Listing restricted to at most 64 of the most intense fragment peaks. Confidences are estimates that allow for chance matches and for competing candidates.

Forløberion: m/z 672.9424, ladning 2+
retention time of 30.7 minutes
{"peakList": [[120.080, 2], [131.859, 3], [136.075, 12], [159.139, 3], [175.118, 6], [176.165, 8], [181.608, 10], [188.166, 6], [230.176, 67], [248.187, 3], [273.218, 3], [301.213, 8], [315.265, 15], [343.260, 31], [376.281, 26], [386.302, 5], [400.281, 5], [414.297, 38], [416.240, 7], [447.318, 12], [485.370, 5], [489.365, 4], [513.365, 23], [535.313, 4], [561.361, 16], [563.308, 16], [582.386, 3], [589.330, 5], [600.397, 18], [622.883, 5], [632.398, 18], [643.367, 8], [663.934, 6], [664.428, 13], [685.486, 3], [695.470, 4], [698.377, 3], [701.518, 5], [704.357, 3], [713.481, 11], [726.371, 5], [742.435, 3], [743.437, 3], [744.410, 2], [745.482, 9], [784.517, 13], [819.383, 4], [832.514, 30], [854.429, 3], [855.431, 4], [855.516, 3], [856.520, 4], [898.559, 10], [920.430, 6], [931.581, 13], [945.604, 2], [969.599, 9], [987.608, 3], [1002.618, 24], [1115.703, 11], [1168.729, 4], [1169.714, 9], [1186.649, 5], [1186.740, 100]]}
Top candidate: [+229.1629]-LAVSLANAK[+229.1629]
P(correct): 0.99
Modified residues: a TMT 6/10/11-plex tag on the N-terminus and a TMT 6/10/11-plex tag on K9 | Formula: C55[13C]8H111N13[15N]2O16 | Monoisotopic mass: 1343.8542 Da | Bond coverage: 8 of 8 | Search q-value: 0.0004 | Protein match: Enolase (eno, P0A6Q1) | Position in protein: 112-120 | Organism: Escherichia coli | Neutral mass: 1343.870 Da
Marked peaks: 376.281 = y1; 447.318 = y2; 561.361 = y3; 632.398 = y4; 745.482 = y5; 832.514 = y6; 931.581 = y7; 1002.618 = y8; 343.260 = b1; 414.297 = b2; 513.365 = b3; 600.397 = b4; 713.481 = b5; 784.517 = b6; 898.559 = b7; 969.599 = b8; 582.386 = b4-H2O; 695.470 = b5-H2O; 315.265 = a1; 386.302 = a2; 485.370 = a3; 685.486 = a5; 663.934 = precursor-H2O 2+; 664.428 = precursor-NH3 2+

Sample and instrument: The sample derives from Escherichia coli. The study tests how a high-abundance recombinant protein (BSA) interferes with quantification of E. coli host cell proteins in TMT-multiplexed carrier-proteome experiments. It compares MS2 and MS3 (SPS with real-time search) acquisition methods and introduces an interference detection channel to flag co-isolation and co-fragmentation. Sample conditions: strain: DH5-alpha; material: cell lysate digest; medium: LB broth. Proteins were proteolysed with trypsin. Recorded with HCD fragmentation (instrument: Orbitrap Fusion).